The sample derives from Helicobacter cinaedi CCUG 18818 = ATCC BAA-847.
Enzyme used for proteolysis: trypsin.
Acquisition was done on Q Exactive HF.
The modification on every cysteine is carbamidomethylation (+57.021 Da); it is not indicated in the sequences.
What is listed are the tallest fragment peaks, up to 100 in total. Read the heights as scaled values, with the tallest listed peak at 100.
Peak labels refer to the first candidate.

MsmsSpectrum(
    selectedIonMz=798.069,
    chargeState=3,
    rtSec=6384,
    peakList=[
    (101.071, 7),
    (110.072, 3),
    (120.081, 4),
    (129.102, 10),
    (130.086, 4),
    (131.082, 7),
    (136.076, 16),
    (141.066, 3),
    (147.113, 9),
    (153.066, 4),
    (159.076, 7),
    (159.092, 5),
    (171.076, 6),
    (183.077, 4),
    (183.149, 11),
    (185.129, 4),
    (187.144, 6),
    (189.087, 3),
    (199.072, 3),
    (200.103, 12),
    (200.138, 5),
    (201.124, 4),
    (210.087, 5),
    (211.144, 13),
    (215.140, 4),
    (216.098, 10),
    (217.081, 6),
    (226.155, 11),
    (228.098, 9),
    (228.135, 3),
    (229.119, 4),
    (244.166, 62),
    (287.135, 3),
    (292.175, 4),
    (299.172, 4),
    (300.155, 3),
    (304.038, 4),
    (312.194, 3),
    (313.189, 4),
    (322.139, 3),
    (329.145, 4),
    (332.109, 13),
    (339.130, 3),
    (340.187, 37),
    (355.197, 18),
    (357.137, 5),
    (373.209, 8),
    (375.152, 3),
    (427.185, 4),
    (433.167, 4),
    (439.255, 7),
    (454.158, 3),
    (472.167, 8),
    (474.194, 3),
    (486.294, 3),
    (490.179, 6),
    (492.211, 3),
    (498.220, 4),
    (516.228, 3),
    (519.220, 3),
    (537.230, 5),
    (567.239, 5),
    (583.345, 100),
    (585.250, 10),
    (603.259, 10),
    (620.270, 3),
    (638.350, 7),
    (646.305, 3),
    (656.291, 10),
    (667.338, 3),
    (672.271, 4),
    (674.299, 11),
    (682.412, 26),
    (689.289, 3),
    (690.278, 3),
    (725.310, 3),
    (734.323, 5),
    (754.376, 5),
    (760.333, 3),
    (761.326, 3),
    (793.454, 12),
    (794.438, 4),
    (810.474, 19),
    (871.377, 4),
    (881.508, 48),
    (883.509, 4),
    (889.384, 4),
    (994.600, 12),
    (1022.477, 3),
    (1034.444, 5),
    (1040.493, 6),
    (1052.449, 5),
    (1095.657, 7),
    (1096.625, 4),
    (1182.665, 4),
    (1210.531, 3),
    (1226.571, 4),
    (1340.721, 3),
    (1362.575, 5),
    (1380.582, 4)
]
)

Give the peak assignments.
y5 = 583.345, y2 = 244.166, y8 = 881.508, internal PLE = 340.187, y6 = 682.412, y7 = 810.474, y3-H2O = 355.197, Y immonium = 136.076, internal PL = 211.144, internal SED = 332.109, y9 = 994.600, internal AQ = 200.103, y7-NH3 = 793.454, b7 = 674.299, internal PL-CO = 183.149, y2-H2O = 226.155, y1-H2O = 129.102, b6 = 603.259, b7-H2O = 656.291, b6-H2O = 585.250, internal SQ = 216.098, b3-H2O = 228.098, y1 = 147.113, b5-H2O = 472.167, y3 = 373.209, Q immonium = 101.071, a2 = 131.082, y10 = 1095.657, b2 = 159.076, internal VPLE = 439.255, b5 = 490.179, internal SE = 217.081, internal TS-H2O = 171.076, internal TL-CO = 187.144, b10-H2O = 1034.444, internal QV-CO = 200.138, b4-H2O = 357.137, b10 = 1052.449, internal LA = 185.129, internal LAQ = 313.189, b14-H2O = 1380.582, y11 = 1182.665, internal DL = 229.119, b9-H2O = 871.377, internal TL = 215.140, b9 = 889.384, y1-NH3 = 130.086, internal AQV = 299.172, y5^2 = 292.175, internal DL-CO = 201.124, a7 = 646.305, b12 = 1210.531, y13 = 1340.721, y4 = 486.294, internal TS = 189.087, internal QV = 228.135, b8 = 761.326, internal DLA = 300.155, internal SE-H2O = 199.072, b2-H2O = 141.066, internal YGT = 322.139, internal ASQ = 287.135, b4 = 375.152

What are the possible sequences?
GTSEDLASQYGTSTLAQVPLEPK
Probability correct: 99%

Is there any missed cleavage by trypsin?
No missed cleavages.

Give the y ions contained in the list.
y1, y2, y3, y4, y5, y6, y7, y8, y9, y10, y11 and y13.

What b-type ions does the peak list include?
b2, b4, b5, b6, b7, b8, b9, b10 and b12.